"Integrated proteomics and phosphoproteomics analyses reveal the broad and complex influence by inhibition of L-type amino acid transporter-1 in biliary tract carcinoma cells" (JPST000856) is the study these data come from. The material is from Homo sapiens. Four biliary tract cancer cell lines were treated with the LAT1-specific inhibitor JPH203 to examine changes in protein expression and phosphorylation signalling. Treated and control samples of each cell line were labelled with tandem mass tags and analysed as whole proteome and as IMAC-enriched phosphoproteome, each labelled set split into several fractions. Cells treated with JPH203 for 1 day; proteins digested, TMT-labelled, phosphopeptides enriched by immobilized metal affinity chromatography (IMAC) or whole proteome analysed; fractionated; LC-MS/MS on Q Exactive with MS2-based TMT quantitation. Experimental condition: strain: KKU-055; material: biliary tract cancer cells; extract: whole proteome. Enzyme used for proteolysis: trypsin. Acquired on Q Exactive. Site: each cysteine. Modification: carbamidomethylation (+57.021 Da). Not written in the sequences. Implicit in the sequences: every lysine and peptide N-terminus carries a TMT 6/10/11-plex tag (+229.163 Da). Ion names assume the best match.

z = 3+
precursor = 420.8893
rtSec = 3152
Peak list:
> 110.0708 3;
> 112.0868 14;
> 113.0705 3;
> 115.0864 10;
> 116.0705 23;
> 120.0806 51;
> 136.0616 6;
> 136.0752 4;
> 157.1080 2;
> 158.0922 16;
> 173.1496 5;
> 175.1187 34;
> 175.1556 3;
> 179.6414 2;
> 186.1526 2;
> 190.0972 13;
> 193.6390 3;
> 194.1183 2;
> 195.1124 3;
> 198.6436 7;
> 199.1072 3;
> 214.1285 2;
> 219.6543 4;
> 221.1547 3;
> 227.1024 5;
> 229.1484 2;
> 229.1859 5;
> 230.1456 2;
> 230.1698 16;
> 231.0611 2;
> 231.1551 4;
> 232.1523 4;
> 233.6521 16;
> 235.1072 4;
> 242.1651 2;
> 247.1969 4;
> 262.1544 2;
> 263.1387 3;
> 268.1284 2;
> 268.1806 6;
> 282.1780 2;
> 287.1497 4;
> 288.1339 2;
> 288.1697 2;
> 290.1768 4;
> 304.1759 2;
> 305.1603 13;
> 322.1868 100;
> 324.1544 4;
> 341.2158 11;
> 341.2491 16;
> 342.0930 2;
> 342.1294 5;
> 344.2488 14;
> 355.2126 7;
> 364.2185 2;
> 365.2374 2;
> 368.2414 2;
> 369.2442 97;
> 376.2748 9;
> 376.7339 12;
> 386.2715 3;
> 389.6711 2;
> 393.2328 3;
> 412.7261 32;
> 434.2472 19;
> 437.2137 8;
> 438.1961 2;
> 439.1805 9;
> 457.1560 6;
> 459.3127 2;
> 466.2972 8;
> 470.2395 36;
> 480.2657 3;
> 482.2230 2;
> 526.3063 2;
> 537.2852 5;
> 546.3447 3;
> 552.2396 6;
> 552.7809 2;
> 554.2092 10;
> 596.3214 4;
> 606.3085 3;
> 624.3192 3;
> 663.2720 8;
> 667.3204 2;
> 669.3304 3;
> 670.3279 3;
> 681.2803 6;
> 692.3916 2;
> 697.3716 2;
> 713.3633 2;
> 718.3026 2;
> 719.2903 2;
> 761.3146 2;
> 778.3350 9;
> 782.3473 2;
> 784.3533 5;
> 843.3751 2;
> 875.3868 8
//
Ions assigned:
m/z 175.12: y1 +R
m/z 322.19: y2 +F
m/z 437.21: y3 +D
m/z 552.24: y4 +D
m/z 681.28: y5 +E
m/z 778.34: y6 +P
m/z 389.67: y6²⁺
m/z 875.39: y7 +P
m/z 438.20: y7²⁺
m/z 386.27: b1 +R
m/z 193.64: b1²⁺
m/z 242.17: b2²⁺ +P
m/z 355.21: b4²⁺ +PE
m/z 412.73: b5²⁺ +D
m/z 470.24: b6²⁺ +D
m/z 157.11: y1-H2O
m/z 158.09: y1-NH3
m/z 304.18: y2-H2O
m/z 305.16: y2-NH3
m/z 663.27: y5-H2O
m/z 761.31: y6-NH3
m/z 466.30: b2-NH3
m/z 233.65: b2-NH3²⁺
m/z 282.18: b3-NH3²⁺
m/z 692.39: b4-NH3
m/z 195.11: internal-PP
m/z 199.11: internal-PE-CO
m/z 227.10: internal-PE
m/z 231.06: internal-DD
m/z 324.15: internal-PPE
m/z 342.13: internal-PED
m/z 439.18: internal-PPED
m/z 457.16: internal-PEDD
m/z 554.21: internal-PPEDD
m/z 112.09: R-NH3 immonium
m/z 120.08: F immonium
m/z 230.17: whole tag
Candidate: RPPEDDFR, 0.99
Mods: only the fixed ones
Elemental formula: C52[13C]4H86N15[15N]O17
Calculated monoisotopic mass: 1259.6461 Da
Explained intensity: 54%
Bonds covered: 7 of 7
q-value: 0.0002
Protein: RNA-binding protein 12B (RBM12B, Q8IXT5)
Measured neutral mass: 1259.646 Da
Order not shown by the fragments: none